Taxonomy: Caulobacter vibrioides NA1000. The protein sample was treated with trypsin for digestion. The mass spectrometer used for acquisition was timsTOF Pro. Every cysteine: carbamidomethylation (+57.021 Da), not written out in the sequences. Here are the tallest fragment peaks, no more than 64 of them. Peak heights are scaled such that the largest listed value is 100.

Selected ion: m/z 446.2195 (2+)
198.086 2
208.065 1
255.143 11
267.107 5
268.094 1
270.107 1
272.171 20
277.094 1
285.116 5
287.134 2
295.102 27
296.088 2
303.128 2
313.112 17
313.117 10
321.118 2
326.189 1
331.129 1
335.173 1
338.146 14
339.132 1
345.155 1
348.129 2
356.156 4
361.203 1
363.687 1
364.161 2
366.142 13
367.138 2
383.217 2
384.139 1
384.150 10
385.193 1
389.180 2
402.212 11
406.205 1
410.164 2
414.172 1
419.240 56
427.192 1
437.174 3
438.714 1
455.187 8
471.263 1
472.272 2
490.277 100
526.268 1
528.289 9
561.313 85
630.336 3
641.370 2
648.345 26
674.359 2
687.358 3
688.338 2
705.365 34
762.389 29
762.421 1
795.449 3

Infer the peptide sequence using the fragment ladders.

Taking the precursor at m/z 446.2195 with its charge of 2+, we get a neutral mass of 890.424 Da.

y series read C-terminus first; origin at water plus a proton (19.018):
y2 272.171: +253.153 = a gap, perhaps P + R
y3 419.240: +147.069 = F
y4 490.277: +71.037 = A
y5 561.313: +71.036 = A
y6 648.345: +87.032 = S
y7 705.365: +57.020 = G
y8 762.389: +57.024 = G
The last y ion falls 129.04 short of MH+, which corresponds to E

What the steps support is EGGSAAF{253.153}; they leave the rest open.

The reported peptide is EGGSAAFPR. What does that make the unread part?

253.153 Da is PR, whose residues add up to 253.154.
Total: 890.425 Da calculated, 890.424 Da from the precursor.

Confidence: 99%
Fragment matches:
272.17: y2 +PR
419.24: y3 +F
490.28: y4 +A
561.31: y5 +A
648.35: y6 +S
705.37: y7 +G
762.39: y8 +G
255.14: y2-17
402.21: y3-17
630.34: y6-18
687.36: y7-18
688.34: y7-17
313.11: b4-18
384.15: b5-18
455.19: b6-18
287.13: internal GSAA